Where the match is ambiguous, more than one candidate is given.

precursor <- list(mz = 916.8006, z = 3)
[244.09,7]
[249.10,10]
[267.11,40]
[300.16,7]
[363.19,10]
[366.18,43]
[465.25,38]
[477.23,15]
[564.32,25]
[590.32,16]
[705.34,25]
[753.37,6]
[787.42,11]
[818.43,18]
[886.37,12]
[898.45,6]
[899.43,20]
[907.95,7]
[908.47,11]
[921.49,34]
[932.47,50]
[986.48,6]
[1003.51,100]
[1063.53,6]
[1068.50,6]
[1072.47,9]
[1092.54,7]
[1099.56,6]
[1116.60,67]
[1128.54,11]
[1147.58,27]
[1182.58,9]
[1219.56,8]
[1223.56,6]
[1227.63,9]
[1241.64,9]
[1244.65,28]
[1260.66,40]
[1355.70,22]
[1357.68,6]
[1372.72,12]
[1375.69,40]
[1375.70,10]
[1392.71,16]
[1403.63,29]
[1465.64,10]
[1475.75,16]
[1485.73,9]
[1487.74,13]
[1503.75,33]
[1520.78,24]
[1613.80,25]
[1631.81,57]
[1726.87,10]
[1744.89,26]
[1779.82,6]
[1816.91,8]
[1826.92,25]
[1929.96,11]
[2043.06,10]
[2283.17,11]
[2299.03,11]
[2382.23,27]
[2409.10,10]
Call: no confident match
Observed mass: 2747.380 Da

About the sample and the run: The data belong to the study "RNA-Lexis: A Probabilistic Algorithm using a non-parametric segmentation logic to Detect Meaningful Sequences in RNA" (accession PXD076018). The specimen is from Homo sapiens. Digestion was done with trypsin. MS/MS acquired on Orbitrap Exploris 480. Peaks come from MaxQuant's processed lists, in which most multiply charged fragments are given as 1+.